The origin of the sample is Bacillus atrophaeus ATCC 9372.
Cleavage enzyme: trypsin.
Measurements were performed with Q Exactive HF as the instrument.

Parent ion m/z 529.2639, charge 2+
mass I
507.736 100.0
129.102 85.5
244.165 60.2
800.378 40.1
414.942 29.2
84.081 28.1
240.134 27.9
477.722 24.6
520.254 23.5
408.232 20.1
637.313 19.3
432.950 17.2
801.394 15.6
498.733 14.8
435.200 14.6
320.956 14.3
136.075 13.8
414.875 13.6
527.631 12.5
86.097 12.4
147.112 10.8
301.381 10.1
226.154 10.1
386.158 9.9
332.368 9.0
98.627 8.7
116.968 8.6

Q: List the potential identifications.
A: EKYETYPK [99%]

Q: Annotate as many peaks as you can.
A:
  129.10 y1-H2O
  244.17 y2
  800.38 y6
  84.08 K-NH3 immonium
  240.13 b2-H2O
  520.25 parent-H2O 2+
  637.31 y5
  136.08 Y immonium
  147.11 y1
  226.15 y2-H2O

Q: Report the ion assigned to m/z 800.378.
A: The peak at m/z 800.378 is assigned to y6, which represents the last 6 residues (YETYPK), charge 1+.

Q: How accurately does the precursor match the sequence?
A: Error in ppm: +0.4 (calculated m/z 529.2637).

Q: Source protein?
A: PadC (BATR1942_13925, A0ABN3ZHA9), residues 122 to 129.

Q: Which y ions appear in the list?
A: y1, y2, y5 and y6.